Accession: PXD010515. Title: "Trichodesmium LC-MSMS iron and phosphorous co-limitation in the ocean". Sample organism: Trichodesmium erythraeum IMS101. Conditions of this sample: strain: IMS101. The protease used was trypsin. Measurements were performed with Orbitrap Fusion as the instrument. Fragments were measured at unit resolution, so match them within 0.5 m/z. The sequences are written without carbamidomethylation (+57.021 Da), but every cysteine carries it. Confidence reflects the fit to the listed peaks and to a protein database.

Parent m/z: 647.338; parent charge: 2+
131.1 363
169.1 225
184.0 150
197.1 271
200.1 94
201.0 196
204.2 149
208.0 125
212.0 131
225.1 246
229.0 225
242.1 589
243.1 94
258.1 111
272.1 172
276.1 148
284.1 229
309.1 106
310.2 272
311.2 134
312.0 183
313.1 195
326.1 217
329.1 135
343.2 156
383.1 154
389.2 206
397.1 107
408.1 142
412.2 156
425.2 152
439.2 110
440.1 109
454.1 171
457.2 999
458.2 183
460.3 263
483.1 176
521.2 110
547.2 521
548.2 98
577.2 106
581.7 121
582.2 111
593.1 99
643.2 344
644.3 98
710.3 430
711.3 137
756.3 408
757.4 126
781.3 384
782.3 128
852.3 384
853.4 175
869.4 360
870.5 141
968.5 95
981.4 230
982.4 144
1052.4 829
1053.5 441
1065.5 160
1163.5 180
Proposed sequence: IQAEAAYSALEK (0.99)
PTMs: none
Calculated monoisotopic mass: 1292.6612 Da
Bond coverage: 9 of 11
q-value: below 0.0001
Taxon: Trichodesmium erythraeum
Observed mass: 1292.661 Da
Order not fixed by the main ion series: I1-Q2, E11-K12
Fragment matches:
225.1 → b(2)-NH3
242.1 → b(2)
276.1 → y(2)
313.1 → b(3)
389.2 → y(3)
425.2 → b(4)-NH3
460.3 → y(4)
547.2 → y(5)
548.2 → y(5) iso1
710.3 → y(6)
711.3 → y(6) iso1
781.3 → y(7)
782.3 → y(7) iso1
852.3 → y(8)
853.4 → y(8) iso1
981.4 → y(9)
982.4 → y(9) iso1
1052.4 → y(10)
1053.5 → y(10) iso1
1163.5 → y(11)-NH3